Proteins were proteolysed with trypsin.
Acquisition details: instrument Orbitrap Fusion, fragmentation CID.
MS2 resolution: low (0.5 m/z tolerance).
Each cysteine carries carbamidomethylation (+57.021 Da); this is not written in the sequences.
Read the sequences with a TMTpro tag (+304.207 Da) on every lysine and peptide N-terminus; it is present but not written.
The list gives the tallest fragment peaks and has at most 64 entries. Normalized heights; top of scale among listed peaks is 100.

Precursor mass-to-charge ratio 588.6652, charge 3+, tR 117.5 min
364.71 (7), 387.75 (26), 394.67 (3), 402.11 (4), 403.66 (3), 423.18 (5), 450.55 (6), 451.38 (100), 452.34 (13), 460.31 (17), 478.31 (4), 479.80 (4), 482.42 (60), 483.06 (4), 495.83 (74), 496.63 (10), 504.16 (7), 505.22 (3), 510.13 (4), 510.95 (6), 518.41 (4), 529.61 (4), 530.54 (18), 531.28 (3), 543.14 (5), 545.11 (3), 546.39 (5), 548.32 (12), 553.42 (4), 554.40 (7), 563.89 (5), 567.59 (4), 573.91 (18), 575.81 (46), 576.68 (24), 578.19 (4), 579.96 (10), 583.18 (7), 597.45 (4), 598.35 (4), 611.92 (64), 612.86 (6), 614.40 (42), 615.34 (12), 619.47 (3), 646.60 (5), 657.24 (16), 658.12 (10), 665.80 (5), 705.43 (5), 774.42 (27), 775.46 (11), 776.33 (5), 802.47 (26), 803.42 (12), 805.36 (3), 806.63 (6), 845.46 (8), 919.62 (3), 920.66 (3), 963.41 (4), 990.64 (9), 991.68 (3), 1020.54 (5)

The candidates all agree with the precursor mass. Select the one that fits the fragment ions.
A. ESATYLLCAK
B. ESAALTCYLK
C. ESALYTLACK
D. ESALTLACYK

D, that is, ESALTLACYK. Count of matched b and y ions: 2 for A, 4 for B, 4 for C and 13 for D.

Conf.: 0.99
Assigned peaks: 451.38 is y1 | 495.83 is b7^2 | 575.81 is b8^2 | 614.40 is y2 | 774.42 is y3 | 387.75 is y3^2 | 530.54 is y6^2 | 460.31 is b6^2 | 452.34 is y1 iso1 | 615.34 is y2 iso1 | 775.46 is y3 iso1 | 990.64 is b7 | 845.46 is y4 | 705.43 is b4 | 479.80 is y5^2 | 991.68 is b7 iso1 | 919.62 is b6